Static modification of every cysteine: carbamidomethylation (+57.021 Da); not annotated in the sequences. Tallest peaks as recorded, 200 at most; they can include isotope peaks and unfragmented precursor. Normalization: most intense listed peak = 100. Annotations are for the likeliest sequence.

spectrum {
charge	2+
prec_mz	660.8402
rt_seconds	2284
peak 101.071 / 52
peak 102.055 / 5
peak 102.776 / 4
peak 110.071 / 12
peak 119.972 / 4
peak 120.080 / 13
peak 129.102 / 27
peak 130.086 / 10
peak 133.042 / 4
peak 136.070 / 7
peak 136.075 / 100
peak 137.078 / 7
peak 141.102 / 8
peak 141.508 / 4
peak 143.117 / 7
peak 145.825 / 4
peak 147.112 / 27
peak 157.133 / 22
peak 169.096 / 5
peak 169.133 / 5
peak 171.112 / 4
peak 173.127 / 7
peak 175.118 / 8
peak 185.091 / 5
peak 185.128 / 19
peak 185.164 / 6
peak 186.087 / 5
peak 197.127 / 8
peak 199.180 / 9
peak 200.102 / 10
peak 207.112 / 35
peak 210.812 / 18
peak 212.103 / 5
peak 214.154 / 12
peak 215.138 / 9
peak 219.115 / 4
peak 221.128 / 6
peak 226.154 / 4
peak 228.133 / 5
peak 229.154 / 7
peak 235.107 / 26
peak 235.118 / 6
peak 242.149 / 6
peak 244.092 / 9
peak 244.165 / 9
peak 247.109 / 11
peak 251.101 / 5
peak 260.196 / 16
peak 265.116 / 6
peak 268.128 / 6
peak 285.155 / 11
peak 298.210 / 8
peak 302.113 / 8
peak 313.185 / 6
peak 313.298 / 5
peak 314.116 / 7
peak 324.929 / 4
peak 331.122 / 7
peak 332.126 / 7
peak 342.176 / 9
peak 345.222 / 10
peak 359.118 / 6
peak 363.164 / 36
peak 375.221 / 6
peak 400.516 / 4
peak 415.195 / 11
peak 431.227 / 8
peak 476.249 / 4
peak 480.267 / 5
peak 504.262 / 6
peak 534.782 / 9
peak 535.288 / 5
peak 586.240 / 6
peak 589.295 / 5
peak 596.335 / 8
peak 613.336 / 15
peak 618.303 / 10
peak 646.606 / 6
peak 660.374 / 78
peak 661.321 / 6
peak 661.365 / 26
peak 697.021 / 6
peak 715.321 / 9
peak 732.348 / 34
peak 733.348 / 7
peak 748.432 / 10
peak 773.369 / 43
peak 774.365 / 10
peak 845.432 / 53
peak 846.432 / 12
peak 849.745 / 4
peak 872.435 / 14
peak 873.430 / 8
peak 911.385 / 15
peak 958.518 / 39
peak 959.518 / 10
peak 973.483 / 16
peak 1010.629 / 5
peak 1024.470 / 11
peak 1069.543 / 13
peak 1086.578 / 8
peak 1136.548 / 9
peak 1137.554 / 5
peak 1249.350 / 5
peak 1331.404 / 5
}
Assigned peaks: 147.112 is y1, 260.196 is y2, 375.221 is y3, 504.262 is y4, 618.303 is y5, 732.348 is y6, 845.432 is y7, 958.518 is y8, 1086.578 is y9, 235.107 is b2, 363.164 is b3, 476.249 is b4, 129.102 is y1-H2O, 130.086 is y1-NH3, 715.321 is y6-NH3, 1069.543 is y9-NH3, 534.782 is y9-H2O++, 207.112 is a2, 313.185 is internal AQL, 342.176 is internal LNN, 359.118 is internal NED, 101.071 is imm. Q, 102.055 is imm. E, 136.075 is imm. Y, 137.078 is imm. Y iso1, 535.288 is y9-H2O++ iso1, 733.348 is y6 iso1, 846.432 is y7 iso1, 959.518 is y8 iso1
ID: YAQLLNNEDLK
Probability correct: 0.99
Theoretical neutral mass: 1319.6721 Da
Mass error: -4.8 ppm
Backbone bonds with an ion: 9 of 10
From protein: Ubiquitin-associated protein 2-like isoform X1 (LOC116294621, A0A6P8HP15)

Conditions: Biological source: Actinia fragacea. Recorded for this sample: extract: SDT buffer protein extract, trypsin digest. The digest was prepared with trypsin. Tandem mass spectra were obtained on Q Exactive HF by means of HCD fragmentation.